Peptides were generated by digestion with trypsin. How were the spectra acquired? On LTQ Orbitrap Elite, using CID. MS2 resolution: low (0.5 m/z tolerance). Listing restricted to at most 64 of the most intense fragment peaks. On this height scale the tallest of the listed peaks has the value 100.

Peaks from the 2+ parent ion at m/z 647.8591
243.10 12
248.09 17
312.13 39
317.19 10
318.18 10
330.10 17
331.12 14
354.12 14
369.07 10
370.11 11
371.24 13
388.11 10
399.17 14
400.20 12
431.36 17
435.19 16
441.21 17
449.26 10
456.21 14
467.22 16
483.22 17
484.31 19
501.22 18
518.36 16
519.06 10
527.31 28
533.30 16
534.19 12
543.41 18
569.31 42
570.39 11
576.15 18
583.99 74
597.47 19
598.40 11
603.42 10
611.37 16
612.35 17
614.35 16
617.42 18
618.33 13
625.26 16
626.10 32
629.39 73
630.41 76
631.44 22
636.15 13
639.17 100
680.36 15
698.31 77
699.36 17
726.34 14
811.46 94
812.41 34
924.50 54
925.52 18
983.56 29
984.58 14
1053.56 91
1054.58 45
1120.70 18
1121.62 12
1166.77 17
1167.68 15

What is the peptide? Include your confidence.
KIEIIEQEHR
Conf.: firm

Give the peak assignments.
312.13 y2
371.24 b3
441.21 y3
467.22 b4-NH3
484.31 b4
527.31 y8²⁺
569.31 y4
570.39 y4 M+1
583.99 y9²⁺
597.47 b5
639.17 precursor-H2O²⁺
680.36 y5-H2O
698.31 y5
699.36 y5 M+1
726.34 b6
811.46 y6
812.41 y6 M+1
924.50 y7
925.52 y7 M+1
983.56 b8
984.58 b8 M+1
1053.56 y8
1054.58 y8 M+1
1120.70 b9
1121.62 b9 M+1
1166.77 y9
1167.68 y9 M+1

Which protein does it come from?
Imidazolonepropionase-like amidohydrolase (HNR31_002376, A0A7W0BYD6), residues 278 to 287.